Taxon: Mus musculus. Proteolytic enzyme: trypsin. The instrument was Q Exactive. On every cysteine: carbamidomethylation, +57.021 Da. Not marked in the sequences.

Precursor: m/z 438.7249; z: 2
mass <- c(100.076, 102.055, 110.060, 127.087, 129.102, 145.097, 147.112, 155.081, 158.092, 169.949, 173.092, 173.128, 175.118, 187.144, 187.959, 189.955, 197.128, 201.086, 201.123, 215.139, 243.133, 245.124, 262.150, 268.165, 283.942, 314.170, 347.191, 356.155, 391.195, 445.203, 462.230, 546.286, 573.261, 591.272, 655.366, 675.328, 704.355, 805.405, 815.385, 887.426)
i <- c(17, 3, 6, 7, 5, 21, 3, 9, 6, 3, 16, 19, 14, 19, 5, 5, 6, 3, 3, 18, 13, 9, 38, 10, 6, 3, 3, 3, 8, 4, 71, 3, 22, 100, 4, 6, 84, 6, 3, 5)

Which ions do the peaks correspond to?
y1 = 175.118 | y2 = 262.150 | y3 = 391.195 | y4 = 462.230 | y5 = 591.272 | y6 = 704.355 | y7 = 805.405 | b2 = 173.092 | y1-NH3 = 158.092 | y2-NH3 = 245.124 | y4-NH3 = 445.203 | y5-H2O = 573.261 | b2-H2O = 155.081 | b3-H2O = 268.165 | a2 = 145.097 | internal-TL-CO = 187.144 | internal-TL-H2O = 197.128 | internal-EA = 201.086 | internal-TL = 215.139 | internal-LE = 243.133 | internal-LEA = 314.170 | Imm-E = 102.055

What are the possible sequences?
ATLEAESR, 99%

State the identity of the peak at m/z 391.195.
m/z 391.195: y3, the last 3 residues (ESR), charge 1+.